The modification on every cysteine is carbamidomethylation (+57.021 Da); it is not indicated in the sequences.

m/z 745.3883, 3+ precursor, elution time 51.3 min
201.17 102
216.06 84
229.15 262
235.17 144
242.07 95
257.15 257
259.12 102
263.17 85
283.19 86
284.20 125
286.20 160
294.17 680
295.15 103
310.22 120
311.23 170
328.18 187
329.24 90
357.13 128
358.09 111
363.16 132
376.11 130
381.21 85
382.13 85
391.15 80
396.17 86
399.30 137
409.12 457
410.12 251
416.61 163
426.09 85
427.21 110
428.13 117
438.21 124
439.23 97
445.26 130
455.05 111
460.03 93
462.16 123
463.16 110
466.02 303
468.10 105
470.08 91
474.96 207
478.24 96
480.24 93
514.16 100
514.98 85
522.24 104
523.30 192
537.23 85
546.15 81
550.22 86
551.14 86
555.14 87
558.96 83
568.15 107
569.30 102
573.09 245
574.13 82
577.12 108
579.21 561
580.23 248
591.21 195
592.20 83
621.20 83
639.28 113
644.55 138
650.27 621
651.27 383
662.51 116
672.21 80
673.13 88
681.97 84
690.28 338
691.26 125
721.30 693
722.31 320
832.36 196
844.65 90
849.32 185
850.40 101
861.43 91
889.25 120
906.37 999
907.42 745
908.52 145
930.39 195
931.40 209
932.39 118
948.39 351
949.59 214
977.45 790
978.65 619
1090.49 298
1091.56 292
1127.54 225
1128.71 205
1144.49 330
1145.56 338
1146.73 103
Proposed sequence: LDFSQVGNSPVIAGQAAGIDFK (confident, 99%)
Modified residues: none
Precursor error: +2.3 ppm
Share of listed intensity explained: 47%
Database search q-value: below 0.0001
Protein match: Putative aliphatic sulfonates-binding protein (ssuA, P40400)
Location: 84-105
Protein's organism: Bacillus subtilis
Observed mass: 2233.143 Da
Interpreted peaks:
y2	294.17
b3	376.11
y3-H2O	391.15
y3	409.12
y4	522.24
y5	579.21
y5 iso1	580.23
b5	591.21
b5 iso1	592.20
y6	650.27
b6-H2O	672.21
b6	690.28
b6 iso1	691.26
y7	721.30
y7 iso1	722.31
y8-NH3	832.36
y8	849.32
y8 iso1	850.40
b8	861.43
y9	906.37
y9 iso1	907.42
b9-H2O or y19^2+	930.39
b9	948.39
b9 iso1	949.59
y10	977.45
y11	1090.49
b11	1144.49

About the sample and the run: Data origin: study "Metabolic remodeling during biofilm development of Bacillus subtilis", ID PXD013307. The sample was taken from Bacillus subtilis subsp. subtilis NCIB 3610 = ATCC 6051 = DSM 10. Conditions of this sample: strain: NCIB 3610; material: pellicle biofilm cells; time: 28 h. Digestion protease: trypsin. Dissociation method: HCD. Fragment masses are of low resolution, good to about 0.5 m/z.